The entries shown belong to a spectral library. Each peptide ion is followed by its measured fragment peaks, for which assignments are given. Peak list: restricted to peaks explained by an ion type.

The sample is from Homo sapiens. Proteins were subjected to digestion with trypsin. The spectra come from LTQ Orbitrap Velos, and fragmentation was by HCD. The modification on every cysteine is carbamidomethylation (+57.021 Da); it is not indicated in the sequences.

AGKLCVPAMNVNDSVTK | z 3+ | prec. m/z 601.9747
101.071;202 = a2
104.053;416 = M immonium
120.080;142 = b3-H2O++
129.102;1000 = y1-H2O
147.112;155 = y1
248.160;102 = y2
434.258;96 = y4
530.275;90 = b5
549.287;119 = y5
629.339;282 = b6
663.328;268 = y6
726.387;88 = b7
762.395;147 = y7
797.431;181 = b8
876.439;204 = y8
1042.506;81 = b10
Posterior probability: 0.99

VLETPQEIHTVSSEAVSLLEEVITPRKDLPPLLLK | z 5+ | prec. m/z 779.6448
102.055;93 = E immonium
129.102;60 = y1-H2O
147.112;66 = y1
173.128;115 = internal TV-CO
185.164;1000 = a2
199.180;76 = internal LL-CO
201.122;114 = internal TV
203.102;57 = internal ET-CO
213.086;86 = internal ET-H2O
213.159;590 = b2
215.138;109 = internal IT
226.117;62 = internal PQ
227.174;54 = internal LL
231.097;96 = internal ET
243.133;190 = internal LE
259.091;65 = internal EE
260.196;79 = y2
288.118;41 = internal SEA
314.206;43 = a3
342.201;121 = b3
344.180;48 = internal LET
355.159;58 = internal PQE
372.174;51 = internal LEE
373.278;49 = y3
375.149;43 = internal SSEA
443.247;132 = b4
645.414;52 = y11++
680.466;105 = y6
695.939;122 = y12++
752.480;200 = y13++
766.878;42 = b14-H2O++
775.881;47 = b14++
793.552;98 = y7
802.017;134 = y14++
802.395;50 = b15-H2O++
802.516;184 = y14++ iso1
811.402;84 = b15++
866.535;271 = y15++
895.445;74 = b17-H2O++
922.049;45 = y16-H2O++
922.551;62 = y16-NH3++
931.055;429 = y16++
987.598;325 = y17++
1044.139;94 = y18++
1087.654;260 = y19++
Posterior probability: 0.99

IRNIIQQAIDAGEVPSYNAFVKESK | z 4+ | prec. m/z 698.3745
101.071;177 = Q immonium
102.055;95 = E immonium
120.081;1000 = F immonium
129.066;88 = internal AG
129.102;210 = y1-H2O
130.086;75 = y1-NH3
136.075;77 = Y immonium
147.112;145 = y1
159.076;69 = internal DA-CO
186.088;64 = internal NA
187.071;266 = internal DA
197.128;78 = internal VP
201.123;57 = internal ID-CO
229.118;104 = internal ID
234.144;101 = y2
240.097;55 = internal AGE-H2O
240.133;63 = internal KE-H2O
242.149;82 = internal IQ
244.092;89 = internal DAG
257.123;60 = internal QQ
258.108;158 = internal AGE
258.144;178 = internal KE
286.139;92 = internal GEV
300.154;61 = internal AID
326.170;77 = internal EVP
369.734;53 = b6++
373.134;306 = internal DAGE
433.763;67 = b7++
469.281;90 = b8++
491.281;86 = y4
497.317;202 = b4
582.407;68 = a5
590.347;57 = y5
610.401;323 = b5
635.325;261 = y11++
684.858;59 = y12++
737.416;69 = y6
738.462;213 = b6
844.451;124 = b16-H2O++
866.517;120 = b7
909.561;93 = a8
922.496;82 = y8
937.553;314 = b8
1085.561;59 = y9
1172.590;60 = y10
1269.642;700 = y11
Posterior probability: 0.99